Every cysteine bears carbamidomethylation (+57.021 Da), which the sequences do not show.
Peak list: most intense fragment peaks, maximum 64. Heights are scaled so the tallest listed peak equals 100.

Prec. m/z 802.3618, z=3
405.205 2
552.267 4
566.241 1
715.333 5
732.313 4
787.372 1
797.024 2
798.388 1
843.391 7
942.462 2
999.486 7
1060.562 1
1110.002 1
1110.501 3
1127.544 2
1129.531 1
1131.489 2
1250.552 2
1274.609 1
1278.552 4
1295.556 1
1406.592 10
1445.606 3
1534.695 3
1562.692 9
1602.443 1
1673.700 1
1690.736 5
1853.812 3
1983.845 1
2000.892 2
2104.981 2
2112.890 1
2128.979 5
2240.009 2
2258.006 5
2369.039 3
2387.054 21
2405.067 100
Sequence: WDEQREEGTFQGVQYFKEE
Confidence: almost certain
Mass error: +1.2 ppm | Share of listed intensity explained: 85% | Bonds covered: 11 of 18 | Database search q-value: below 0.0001 | Source protein: Cytochrome c oxidase subunit 6b-1 (AM587_10004583, W2N0S8) | Protein positions: 66-84 | Species: Phytophthora nicotianae | Order not shown by the fragments: D2-T9
Interpreted peaks:
405.205	y3
552.267	y4
566.241	b9++
715.333	y5
732.313	b12++
843.391	y6
942.462	y7
999.486	y8
1110.002	y18++
1110.501	y9-NH3
1127.544	y9
1129.531	b18++
1131.489	b9
1250.552	a10
1274.609	y10
1278.552	b10
1406.592	b11
1445.606	b12-H2O
1534.695	a13
1562.692	b13
1673.700	b14-NH3
1690.736	b14
1853.812	b15
1983.845	b16-NH3
2000.892	b16
2128.979	b17
2240.009	b18-H2O
2258.006	b18
2405.067	precursor

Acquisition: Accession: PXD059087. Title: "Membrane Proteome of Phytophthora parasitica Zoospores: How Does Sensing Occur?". Sample species: Phytophthora nicotianae. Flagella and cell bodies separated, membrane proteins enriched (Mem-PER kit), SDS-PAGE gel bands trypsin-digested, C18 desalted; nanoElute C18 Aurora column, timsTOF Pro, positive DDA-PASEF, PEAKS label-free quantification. Experimental condition: material: zoospore flagella membrane fraction; time: zoospore stage; medium: V8 liquid medium, then 2% water agar for 7 days, zoospores released in water; extract: membrane-enriched (Mem-PER), SDS-PAGE gel band in-gel tryptic digest. The proteins were cleaved with trypsin. Run on timsTOF Pro.